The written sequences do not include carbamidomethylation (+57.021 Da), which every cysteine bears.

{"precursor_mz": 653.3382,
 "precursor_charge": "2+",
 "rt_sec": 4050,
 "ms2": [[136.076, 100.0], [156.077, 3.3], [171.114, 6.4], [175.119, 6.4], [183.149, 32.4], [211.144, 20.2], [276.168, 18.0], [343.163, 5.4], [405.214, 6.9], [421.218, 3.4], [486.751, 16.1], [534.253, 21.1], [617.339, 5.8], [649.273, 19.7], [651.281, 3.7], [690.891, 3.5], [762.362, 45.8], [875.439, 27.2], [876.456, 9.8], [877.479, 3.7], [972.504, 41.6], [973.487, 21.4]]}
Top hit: LGYPLLDEETR
Match confidence: 0.99
Molecular formula: C58H92N14O20 | Precursor mass error: +0.5 ppm | Intensity explained: 86% | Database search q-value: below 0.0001 | Protein: Glycine--tRNA ligase alpha subunit (glyQ, Q04JM7) | Location: 286-296 | Observed mass: 1304.662 Da
Fragment annotation: 136.076 -> imm(Y); 171.114 -> b_2; 175.119 -> y_1; 183.149 -> int(PL-CO); 211.144 -> int(PL); 276.168 -> y_2; 405.214 -> y_3; 486.751 -> y_8^2+; 534.253 -> y_4; 649.273 -> y_5; 762.362 -> y_6; 875.439 -> y_7; 972.504 -> y_8

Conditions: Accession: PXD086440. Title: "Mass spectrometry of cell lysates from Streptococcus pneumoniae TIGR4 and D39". Species in the dataset: Streptococcus pneumoniae TIGR4 and Streptococcus pneumoniae D39. Sample conditions: strain: TIGR4; genotype: wild type; material: cell lysate; extract: size-exclusion fractions 4-5, >10 kDa, SDS-PAGE band. The digestion used trypsin. Instrument = Q Exactive HF.